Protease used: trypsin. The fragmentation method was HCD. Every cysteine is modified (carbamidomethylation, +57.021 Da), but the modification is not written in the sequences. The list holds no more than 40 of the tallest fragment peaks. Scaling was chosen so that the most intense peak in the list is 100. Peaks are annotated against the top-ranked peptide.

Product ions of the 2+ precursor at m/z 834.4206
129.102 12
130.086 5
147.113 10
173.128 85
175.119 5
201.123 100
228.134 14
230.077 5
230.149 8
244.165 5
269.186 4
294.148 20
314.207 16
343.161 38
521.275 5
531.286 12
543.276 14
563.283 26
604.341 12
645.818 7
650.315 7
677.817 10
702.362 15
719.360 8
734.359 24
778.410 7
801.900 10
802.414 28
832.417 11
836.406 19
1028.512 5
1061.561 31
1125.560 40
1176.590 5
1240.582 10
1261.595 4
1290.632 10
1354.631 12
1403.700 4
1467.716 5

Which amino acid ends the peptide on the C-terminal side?
Lysine, written K.

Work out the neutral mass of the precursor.
It is 1666.827 Da, since (m/z − 1.00728) × 2 gives that value.

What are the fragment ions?
y1-H2O: 129.102
y1-NH3: 130.086
y1: 147.113
a2: 173.128
b2: 201.123
int(IN): 228.134
int(ND): 230.077
y2-CH4SO: 230.149
y2: 294.148
b3: 314.207
int(IND): 343.161
y4: 521.275
y9-CH4SO^2: 531.286
b5: 543.276
y9^2: 563.283
y11-CH4SO^2: 645.818
y5: 650.315
y11^2: 677.817
y12-CH4SO^2: 702.362
y12^2: 734.359
y6: 778.410
parent-CH4SO^2: 802.414
y8: 1028.512
y9-CH4SO: 1061.561
y9: 1125.560
y10-CH4SO: 1176.590
y10: 1240.582
b11: 1261.595
y11-CH4SO: 1290.632
y11: 1354.631
y12: 1467.716

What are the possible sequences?
TVINDPSYKENIM[Oxidation]K (almost certain, 99%)

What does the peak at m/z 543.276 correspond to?
At m/z 543.276: b5, corresponding to the first 5 residues (TVIND), charge 1+.

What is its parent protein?
UDP-glucuronosyltransferase 2B10 (UGT2B10, P36537), residues 430 to 443.

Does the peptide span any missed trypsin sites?
1 left uncut: after K9.